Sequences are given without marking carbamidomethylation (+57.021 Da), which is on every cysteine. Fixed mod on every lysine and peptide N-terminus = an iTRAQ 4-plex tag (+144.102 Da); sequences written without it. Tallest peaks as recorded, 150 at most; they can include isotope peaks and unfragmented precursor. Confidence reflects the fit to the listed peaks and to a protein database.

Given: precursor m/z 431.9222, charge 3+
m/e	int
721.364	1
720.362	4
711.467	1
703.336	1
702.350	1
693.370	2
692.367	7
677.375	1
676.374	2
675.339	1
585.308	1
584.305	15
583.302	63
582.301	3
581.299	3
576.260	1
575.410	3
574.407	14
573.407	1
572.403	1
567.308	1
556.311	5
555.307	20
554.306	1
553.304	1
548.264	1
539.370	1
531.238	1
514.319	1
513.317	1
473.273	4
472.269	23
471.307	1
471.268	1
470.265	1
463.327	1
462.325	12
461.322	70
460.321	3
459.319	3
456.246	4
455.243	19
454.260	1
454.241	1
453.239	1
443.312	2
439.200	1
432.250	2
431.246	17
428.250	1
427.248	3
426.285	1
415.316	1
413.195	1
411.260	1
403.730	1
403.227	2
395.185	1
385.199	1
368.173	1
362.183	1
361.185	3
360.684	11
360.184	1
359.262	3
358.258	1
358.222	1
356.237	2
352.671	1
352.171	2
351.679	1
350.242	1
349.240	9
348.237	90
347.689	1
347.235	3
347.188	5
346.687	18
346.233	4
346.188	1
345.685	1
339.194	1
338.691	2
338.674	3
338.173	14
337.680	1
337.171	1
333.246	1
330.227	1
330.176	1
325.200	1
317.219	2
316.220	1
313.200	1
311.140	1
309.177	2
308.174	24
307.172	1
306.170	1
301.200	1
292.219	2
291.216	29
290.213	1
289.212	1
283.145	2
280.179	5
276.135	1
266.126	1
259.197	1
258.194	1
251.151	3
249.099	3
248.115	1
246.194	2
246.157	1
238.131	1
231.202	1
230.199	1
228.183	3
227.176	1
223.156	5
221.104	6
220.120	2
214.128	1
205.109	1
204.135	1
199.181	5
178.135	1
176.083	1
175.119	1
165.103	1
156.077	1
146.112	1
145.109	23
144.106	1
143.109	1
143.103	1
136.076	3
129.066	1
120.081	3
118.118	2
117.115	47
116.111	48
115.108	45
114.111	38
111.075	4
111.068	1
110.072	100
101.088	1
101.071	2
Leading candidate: YFQHLLGK
Confidence in the match: confident
Next best: none
Formula: C57[13C]6H96N14[15N]2O13
Calculated monoisotopic mass: 1292.7485 Da
Protein: Hypoxia up-regulated protein 1 (Hyou1, Q9JKR6)
Position in protein: 99-106
Organism: Mus musculus
Order not fixed by the main ion series: none
Fragment matches: 110.072: H immonium, 348.237: y2, 461.322: y3, 583.302: b3, 116.111: reporter ion, 117.115: reporter ion, 115.108: reporter ion, 114.111: reporter ion, 291.216: y1, 308.174: b1, 145.109: tag ion, 555.307: a3, 455.243: b2, 584.305: b3 M+1, 574.407: y4, 462.325: y3 M+1, 360.684: b4++, 349.240: y2 M+1, 692.367: a4, 223.156: internal HL-CO, 199.181: internal LL-CO, 280.179: a1, 556.311: a3 M+1, 720.362: b4, 111.075: H immonium M+1, 456.246: b2 M+1, 251.151: internal HL, 120.081: F immonium, 361.185: b4++ M+1, 575.410: y4 M+1, 136.076: Y immonium, 427.248: a2, 352.171: b4-NH3++, 292.219: y1 M+1, 309.177: b1 M+1, 693.370: a4 M+1, 118.118: reporter ion M+1, 443.312: y3-H2O, 356.237: y5++, 101.071: Q immonium, 721.364: b4 M+1, 413.195: internal FQH, 330.227: y2-H2O, 585.308: b3 M+2, 711.467: y5, 351.679: b4-H2O++, 703.336: b4-NH3, 146.112: tag ion M+1, 463.327: y3 M+2, 276.135: internal FQ, 266.126: internal QH, 227.176: internal LL, 238.131: internal QH-CO, 352.671: b4-NH3++ M+1, 350.242: y2 M+2, 702.350: b4-H2O, 428.250: a2 M+1

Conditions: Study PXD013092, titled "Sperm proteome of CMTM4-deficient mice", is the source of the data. The biological source of the sample is Mus musculus. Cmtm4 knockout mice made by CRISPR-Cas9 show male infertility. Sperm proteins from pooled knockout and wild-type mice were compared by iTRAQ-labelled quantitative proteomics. Recorded for this sample: material: sperm; itraq mix: Cmtm4 knockout and wild type. The sample was digested using trypsin. Measured on Q Exactive.